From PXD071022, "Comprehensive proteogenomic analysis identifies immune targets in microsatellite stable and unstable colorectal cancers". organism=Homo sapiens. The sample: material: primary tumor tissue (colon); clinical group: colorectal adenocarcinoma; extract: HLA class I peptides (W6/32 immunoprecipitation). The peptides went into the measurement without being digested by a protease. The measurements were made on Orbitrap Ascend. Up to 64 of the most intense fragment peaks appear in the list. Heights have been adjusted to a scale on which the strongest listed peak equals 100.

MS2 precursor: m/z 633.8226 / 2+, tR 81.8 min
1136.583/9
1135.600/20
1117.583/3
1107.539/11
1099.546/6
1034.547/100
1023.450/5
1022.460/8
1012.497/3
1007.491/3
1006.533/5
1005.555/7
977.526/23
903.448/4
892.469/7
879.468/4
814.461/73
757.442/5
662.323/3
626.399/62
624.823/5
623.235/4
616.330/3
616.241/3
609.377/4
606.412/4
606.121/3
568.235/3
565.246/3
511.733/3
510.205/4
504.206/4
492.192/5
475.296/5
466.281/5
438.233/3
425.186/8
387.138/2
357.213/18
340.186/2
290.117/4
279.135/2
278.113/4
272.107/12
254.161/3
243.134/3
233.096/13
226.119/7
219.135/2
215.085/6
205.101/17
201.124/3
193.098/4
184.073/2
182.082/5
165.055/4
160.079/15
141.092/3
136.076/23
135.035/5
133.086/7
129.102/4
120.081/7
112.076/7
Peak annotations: 626.399 [y5]; 757.442 [y6 +M]; 814.461 [y7 +G]; 977.526 [y8 +Y]; 1034.547 [y9 +G]; 1135.600 [y10 +T]; 233.096 [b2 +MT]; 290.117 [b3 +G]; 510.205 [b5 +YG]; 1022.460 [b9]; 511.733 [b9^2]; 609.377 [y5-NH3]; 1117.583 [y10-H2O]; 215.085 [b2-H2O]; 272.107 [b3-H2O]; 492.192 [b5-H2O]; 623.235 [b6-H2O]; 205.101 [a2]; 624.823 [p-H2O^2]; 254.161 [int(PR)]; 278.113 [int(GYG)]; 136.076 [Imm-Y]
Matches:
  MTGYGMPRQIL 0.99
PTMs: none
Precursor error: +3.6 ppm
Share of listed intensity explained: 65%
Cleavages seen: 7 of 10
Source protein: Transgelin-2 (TAGLN2, P37802)
Protein positions: 189-199
Taxon: Homo sapiens
Order not shown by the fragments: P7-Q9